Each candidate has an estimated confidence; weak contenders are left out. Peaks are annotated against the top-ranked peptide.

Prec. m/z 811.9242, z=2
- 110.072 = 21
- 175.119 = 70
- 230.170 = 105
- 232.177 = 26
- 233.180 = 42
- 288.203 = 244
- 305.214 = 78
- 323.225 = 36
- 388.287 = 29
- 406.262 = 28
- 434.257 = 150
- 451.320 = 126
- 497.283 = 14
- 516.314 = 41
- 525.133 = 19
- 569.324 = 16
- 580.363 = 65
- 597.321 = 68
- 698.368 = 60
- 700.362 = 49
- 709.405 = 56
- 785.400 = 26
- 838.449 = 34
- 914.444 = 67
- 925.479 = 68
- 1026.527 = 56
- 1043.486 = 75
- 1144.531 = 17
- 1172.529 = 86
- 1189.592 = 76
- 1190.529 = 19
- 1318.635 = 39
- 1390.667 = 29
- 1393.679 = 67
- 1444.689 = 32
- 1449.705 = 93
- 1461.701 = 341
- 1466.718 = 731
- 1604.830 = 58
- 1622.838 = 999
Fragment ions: 305.214 -> cleaved tag, 406.262 -> a1, 434.257 -> b1, 451.320 -> y1, 569.324 -> a2, 580.363 -> y2, 597.321 -> b2, 698.368 -> b3, 709.405 -> y3, 785.400 -> b4, 838.449 -> y4, 914.444 -> b5, 925.479 -> y5, 1026.527 -> y6, 1043.486 -> b6, 1144.531 -> a7, 1172.529 -> b7, 1189.592 -> y7, 1622.838 -> precursor
Possible peptides:
  (+304.21)-EYTSEEEK(+304.21) (confidence 99%)
Mods: a TMTpro tag on the N-terminus and a TMTpro tag on K8; Mass error: +0.4 ppm; Bonds covered: 7 of 7; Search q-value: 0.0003; Protein: Titin (TTN, A0A9F5I8Y1); Location: 31188-31195; Protein's organism: Python bivittatus; Residues whose order the peaks leave open: none

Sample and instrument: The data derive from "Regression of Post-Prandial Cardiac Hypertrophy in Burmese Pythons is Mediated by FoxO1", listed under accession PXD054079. The sample was obtained from Python bivittatus. Recorded for this sample: material: heart ventricle tissue; mixed: pooled feeding timepoints (TMT multiplex). Cleavage enzyme: trypsin. For these measurements the instrument was Q Exactive HF-X. Charge deconvolution was applied to those fragments whose charge was readable.